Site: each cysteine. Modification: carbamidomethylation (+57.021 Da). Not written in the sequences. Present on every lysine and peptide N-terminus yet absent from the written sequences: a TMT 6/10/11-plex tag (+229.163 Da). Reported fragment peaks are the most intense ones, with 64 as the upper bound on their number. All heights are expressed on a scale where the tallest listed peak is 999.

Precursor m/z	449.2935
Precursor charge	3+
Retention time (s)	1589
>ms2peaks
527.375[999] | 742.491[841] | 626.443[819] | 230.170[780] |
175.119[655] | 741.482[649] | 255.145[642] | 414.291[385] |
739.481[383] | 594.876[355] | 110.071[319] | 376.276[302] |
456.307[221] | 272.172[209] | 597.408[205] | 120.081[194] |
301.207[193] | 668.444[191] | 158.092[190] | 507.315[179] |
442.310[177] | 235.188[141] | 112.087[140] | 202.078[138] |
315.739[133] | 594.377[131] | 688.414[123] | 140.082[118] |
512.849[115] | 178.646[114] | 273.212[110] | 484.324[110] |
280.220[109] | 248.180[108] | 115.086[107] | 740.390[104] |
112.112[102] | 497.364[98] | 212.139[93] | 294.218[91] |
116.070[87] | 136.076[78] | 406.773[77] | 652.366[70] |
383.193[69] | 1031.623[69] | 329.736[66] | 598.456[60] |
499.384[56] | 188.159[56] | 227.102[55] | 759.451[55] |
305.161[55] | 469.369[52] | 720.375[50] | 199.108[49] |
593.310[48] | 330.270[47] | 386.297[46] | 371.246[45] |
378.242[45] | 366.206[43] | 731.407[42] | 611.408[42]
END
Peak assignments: y1 (175.119); y6 (688.414); y7 (759.451); b1^2 (294.218); b2^2 (329.736); b4^2 (406.773); b5^2 (456.307); b6^2 (512.849); y1-NH3 (158.092); y2-NH3 (305.161); imm R-NH3 (112.087); imm F (120.081); tag ion (230.170)
Sequence: KAPGVIFR, good
Modified residues: only the fixed ones; Formula: C58[13C]8H110N14[15N]2O13; Theoretical neutral mass: 1344.8647 Da; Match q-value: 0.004

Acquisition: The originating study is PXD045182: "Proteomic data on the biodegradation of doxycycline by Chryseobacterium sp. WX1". Sample source (organism): Chryseobacterium sp. P567. enzyme=trypsin. Acquired on Orbitrap Exploris 480 with HCD.